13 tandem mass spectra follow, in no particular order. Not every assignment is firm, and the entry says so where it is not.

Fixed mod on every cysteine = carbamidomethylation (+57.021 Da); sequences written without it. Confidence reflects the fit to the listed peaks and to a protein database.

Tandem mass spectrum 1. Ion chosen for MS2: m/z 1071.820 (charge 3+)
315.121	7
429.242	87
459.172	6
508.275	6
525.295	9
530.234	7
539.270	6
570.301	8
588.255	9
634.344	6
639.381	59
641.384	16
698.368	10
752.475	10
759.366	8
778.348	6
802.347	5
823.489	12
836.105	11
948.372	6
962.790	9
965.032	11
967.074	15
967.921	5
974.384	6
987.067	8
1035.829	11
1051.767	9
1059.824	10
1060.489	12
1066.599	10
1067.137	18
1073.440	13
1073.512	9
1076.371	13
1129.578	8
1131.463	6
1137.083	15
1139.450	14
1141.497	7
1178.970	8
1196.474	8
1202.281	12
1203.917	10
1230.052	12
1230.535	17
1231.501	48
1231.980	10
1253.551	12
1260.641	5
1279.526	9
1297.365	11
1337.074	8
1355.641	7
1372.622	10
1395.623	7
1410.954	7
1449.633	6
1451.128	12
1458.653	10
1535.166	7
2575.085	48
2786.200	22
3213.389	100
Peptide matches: {"AEVTEEVEDGKEEDEEEEAENALPIPANK": "90%"}
Identified fragments:
y4+	429.242
y6+	639.381
y7+	752.475
y8+	823.489
y10+	1066.599
y13++	698.368
b17++	974.384
b22++	1231.501
b23+	2575.085
y5-NH3+	525.295
b23-NH3++	1279.526
int. EEEA	459.172

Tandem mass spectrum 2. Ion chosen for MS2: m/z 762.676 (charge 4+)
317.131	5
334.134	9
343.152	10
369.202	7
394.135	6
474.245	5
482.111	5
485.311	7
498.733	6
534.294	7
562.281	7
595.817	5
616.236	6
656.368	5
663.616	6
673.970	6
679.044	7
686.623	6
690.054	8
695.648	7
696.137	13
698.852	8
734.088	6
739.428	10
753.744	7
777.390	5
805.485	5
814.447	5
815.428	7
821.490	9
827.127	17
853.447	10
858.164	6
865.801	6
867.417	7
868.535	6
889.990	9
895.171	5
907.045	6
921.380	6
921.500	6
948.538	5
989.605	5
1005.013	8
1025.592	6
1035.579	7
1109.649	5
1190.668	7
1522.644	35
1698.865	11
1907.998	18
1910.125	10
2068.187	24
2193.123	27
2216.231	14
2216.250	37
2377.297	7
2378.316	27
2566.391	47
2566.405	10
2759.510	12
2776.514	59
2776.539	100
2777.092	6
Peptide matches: {"TGLPLSTYFSAVKLRWMLDNLRPIQK": "90%"}
Identified fragments:
y4+	485.311
y7+	868.535
y15+	1910.125
y17+	2068.187
y19+	2378.316
y20+++	827.127
y21+	2566.391
y23+	2776.539
y17-H2O++	1025.592
y23-NH3+	2759.510
b8-H2O+	815.428

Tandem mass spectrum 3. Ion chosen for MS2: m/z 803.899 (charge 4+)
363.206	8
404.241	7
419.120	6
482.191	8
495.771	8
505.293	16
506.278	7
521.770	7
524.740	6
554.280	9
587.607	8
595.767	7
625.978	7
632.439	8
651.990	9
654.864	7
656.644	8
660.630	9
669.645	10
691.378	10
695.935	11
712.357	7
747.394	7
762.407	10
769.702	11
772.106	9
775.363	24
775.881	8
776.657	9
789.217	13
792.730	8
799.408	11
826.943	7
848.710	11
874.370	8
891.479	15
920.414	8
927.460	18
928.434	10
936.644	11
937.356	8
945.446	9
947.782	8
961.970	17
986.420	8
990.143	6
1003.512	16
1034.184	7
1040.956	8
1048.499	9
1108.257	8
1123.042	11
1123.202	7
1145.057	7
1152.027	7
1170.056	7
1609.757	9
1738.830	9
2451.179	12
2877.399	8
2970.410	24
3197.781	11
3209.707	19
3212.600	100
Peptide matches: {"LIQSHPESAEDLKEKCTELNQAWTSLGK": "60%"}
Identified fragments:
y4+	404.241
y5+	505.293
y6+	691.378
y7+	762.407
y17++	1003.512
b18++	1048.499
b21+	2451.179
b11-NH3++	595.767
precursor-H2O++++	799.408

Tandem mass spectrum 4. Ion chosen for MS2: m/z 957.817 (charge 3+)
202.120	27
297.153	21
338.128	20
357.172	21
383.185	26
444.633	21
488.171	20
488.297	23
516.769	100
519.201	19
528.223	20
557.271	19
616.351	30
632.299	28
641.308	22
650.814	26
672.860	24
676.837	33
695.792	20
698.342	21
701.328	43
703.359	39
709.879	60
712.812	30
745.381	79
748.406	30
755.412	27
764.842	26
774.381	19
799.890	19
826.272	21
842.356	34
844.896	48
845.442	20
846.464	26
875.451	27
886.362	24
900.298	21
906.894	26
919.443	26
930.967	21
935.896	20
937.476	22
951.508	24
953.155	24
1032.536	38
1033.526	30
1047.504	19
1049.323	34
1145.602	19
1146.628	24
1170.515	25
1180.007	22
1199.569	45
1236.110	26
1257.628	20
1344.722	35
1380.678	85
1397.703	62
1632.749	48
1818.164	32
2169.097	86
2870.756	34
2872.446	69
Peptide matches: {"FPLSEGAPAQEATVEAQLTSVEESPKR": "90%"}
Identified fragments:
y5+	616.351
y6+	745.381
y9+	1032.536
y9++	516.769
y10+	1145.602
y12+	1344.722
y12++	672.860
y17++	937.476
y24++	1257.628
b14-H2O+	1380.678

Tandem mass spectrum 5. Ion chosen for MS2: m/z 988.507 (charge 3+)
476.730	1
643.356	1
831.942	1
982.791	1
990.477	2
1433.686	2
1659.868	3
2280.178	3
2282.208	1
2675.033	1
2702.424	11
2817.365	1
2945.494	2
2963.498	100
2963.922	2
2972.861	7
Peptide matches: {"TCPPTKPGMLNVHLLPHTHDDVGWLK": "60%"}
Identified fragments:
y24+	2702.424
b13+	1433.686
b15+	1659.868
b25+	2817.365
b9-H2O++	476.730
precursor+	2963.498

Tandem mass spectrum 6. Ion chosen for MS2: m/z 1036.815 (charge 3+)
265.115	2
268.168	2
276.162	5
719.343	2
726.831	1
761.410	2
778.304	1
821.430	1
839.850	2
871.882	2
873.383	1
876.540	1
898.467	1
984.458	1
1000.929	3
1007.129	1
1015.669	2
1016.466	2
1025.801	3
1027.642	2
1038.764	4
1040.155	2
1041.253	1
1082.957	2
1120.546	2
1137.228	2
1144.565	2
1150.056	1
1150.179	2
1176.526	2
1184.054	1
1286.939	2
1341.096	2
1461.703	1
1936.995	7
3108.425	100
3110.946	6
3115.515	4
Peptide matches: {"WTYYQAEDDPGREQTGLEAHSLGLDTR": "60%"}
Identified fragments:
y2+	276.162
y7+	761.410
y8+	898.467
y18+	1936.995
y22++	1184.054
y26++	1461.703
precursor+	3108.425

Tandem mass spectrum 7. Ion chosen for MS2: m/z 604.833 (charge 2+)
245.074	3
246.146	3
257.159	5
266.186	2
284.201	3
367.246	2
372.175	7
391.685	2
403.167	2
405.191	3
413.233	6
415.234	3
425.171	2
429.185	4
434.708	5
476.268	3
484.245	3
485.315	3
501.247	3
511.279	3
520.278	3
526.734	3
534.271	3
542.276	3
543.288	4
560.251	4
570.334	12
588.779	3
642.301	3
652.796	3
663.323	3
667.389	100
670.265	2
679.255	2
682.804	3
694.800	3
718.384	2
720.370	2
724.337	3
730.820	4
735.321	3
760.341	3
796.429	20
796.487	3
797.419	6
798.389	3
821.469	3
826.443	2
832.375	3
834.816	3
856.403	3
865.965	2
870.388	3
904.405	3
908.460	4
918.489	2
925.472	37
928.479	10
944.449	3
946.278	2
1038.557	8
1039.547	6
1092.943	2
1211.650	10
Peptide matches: {"VAIEEPGPGLAR": "90%"}
Identified fragments:
y6+	570.334
y7+	667.389
y8+	796.429
y9+	925.472
y10+	1038.557
b3+	284.201
b4+	413.233
b5+	542.276
b3-H2O+	266.186
int. IEE	372.175

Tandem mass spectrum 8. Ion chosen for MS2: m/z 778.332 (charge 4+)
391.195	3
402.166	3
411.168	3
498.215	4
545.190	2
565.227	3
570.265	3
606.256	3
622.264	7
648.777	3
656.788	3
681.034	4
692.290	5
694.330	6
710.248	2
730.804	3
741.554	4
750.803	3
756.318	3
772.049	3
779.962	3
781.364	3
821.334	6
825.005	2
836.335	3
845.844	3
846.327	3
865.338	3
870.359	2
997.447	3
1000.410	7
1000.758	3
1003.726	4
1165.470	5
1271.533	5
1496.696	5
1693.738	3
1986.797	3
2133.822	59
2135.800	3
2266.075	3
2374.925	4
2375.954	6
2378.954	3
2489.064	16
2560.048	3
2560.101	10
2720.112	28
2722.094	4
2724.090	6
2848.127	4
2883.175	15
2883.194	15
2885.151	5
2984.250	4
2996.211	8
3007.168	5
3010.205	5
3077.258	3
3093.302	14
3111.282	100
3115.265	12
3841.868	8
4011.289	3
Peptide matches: {"INYCALNKPGCEHECVNTEEGHYCR": "90%"}
Identified fragments:
y3+	498.215
y5+	692.290
y6+	821.334
y6++	411.168
y9+	1165.470
y13++	845.844
y17+	2133.822
y19+	2375.954
y20+	2489.064
y21+	2560.101
y22+	2720.112
y23+	2883.175
b3+	391.195
b5+	622.264
y6-H2O++	402.166
y21-H2O++	1271.533

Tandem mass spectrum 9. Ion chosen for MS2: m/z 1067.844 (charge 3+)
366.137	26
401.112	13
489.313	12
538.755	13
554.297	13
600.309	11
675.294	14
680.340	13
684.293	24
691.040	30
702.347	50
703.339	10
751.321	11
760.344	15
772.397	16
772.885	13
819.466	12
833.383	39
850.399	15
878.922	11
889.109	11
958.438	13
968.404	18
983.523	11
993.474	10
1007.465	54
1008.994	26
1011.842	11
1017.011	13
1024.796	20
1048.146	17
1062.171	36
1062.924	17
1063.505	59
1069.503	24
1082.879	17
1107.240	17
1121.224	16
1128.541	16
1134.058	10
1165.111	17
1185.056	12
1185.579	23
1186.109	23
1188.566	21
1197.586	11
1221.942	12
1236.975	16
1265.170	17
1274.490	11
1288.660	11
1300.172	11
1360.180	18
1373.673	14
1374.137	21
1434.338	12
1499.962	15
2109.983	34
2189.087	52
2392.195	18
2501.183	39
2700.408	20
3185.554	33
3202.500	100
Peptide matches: {"SGVNVGSSYQIYKDCQQVLELMPENQSK": "60%"}
Identified fragments:
y6+	702.347
y7+	833.383
y13++	772.397
y17+	2109.983
b18++	1007.465
b20++	1128.541
b21++	1185.056
precursor-NH3+++	1062.171

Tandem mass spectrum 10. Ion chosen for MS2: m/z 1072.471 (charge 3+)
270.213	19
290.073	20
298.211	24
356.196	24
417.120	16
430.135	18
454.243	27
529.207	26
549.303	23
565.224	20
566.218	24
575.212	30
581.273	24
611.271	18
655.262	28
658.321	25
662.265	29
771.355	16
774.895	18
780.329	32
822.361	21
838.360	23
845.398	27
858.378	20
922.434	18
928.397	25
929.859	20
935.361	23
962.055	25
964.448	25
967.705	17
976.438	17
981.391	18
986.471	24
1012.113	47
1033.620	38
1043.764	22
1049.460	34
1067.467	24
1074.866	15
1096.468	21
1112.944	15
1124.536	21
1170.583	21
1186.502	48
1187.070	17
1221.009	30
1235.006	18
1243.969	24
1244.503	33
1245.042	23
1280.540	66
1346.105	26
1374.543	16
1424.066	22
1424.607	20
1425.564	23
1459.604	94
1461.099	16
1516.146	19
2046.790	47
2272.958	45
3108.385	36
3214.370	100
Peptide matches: {"ALLACEADVNIQDEDGSTALMCACEHGHK": "90%"}
Identified fragments:
y7+	838.360
y9++	565.224
y20+	2272.958
y21++	1186.502
y25++	1424.066
y26++	1459.604
y27++	1516.146
b3+	298.211
b6+	658.321
b11+	1170.583
y22-H2O++	1235.006
a3+	270.213

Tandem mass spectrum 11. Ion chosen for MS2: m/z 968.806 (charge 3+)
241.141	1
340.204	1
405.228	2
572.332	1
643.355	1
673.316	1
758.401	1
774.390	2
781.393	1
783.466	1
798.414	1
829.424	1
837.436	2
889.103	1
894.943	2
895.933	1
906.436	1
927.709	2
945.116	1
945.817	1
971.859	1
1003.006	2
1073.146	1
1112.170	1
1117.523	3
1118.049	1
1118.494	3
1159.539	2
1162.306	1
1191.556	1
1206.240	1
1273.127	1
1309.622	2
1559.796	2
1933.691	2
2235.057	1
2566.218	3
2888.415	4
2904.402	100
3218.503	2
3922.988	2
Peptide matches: {"APAVGQFWHVTDLHLDPTYHITDDR": "60%"}
Identified fragments:
y9+	1117.523
y11++	673.316
y15++	906.436
y21+	2566.218
y22+++	889.103
b12+	1309.622
b14+	1559.796
precursor+	2904.402

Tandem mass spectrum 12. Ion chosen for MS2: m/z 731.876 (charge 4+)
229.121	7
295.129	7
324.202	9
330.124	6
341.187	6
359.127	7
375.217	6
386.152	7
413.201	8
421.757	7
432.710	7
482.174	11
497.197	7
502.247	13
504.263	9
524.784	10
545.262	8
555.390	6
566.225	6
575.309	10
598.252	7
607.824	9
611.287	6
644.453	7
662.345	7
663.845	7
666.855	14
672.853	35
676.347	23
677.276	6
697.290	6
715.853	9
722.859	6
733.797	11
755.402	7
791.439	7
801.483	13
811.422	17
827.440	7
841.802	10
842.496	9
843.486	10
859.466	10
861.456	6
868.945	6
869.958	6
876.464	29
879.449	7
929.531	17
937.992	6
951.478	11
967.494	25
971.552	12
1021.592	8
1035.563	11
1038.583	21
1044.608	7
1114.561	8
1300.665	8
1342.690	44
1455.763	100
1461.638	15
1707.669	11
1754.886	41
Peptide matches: {"VFRPSALASHFELPSDFFSLTAEEVK": "90%"}
Identified fragments:
y3+	375.217
y4+	504.263
y5+	575.309
y6+	676.347
y8+	876.464
b8+	842.496
b9+	929.531
b12+	1342.690
b13+	1455.763
b16+	1754.886
b17++	951.478
b10-H2O++	524.784
b15-H2O++	811.422
b16-H2O++	868.945
int. LPSD	413.201

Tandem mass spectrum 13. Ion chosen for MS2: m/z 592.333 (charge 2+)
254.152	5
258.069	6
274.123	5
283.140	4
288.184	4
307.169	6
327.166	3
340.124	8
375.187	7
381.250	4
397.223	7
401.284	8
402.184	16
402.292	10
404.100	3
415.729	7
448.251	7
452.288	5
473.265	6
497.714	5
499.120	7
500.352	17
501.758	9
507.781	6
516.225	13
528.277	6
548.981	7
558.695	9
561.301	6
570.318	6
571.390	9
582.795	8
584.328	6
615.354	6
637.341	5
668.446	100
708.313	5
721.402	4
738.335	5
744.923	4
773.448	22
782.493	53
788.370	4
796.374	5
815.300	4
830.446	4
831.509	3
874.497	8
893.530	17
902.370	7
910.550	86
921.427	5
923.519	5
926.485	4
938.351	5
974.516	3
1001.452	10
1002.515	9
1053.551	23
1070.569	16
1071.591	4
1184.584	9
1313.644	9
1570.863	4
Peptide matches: {"ICQNPAVIIR": "99%"}
Identified fragments:
y3+	401.284
y4+	500.352
y5+	571.390
y6+	668.446
y7+	782.493
y8+	910.550
y9+	1070.569
b2+	274.123
b3+	402.184
b4+	516.225
y8-NH3+	893.530
y9-NH3+	1053.551
int. NPA	283.140
int. PAVI	381.250

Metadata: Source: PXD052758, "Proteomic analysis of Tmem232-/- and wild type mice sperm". Sample: Mus musculus. Digestion was done with trypsin. Spectra were acquired on timsTOF Pro. Fragment m/z values are singly charged equivalents where a charge could be assigned, and as recorded otherwise.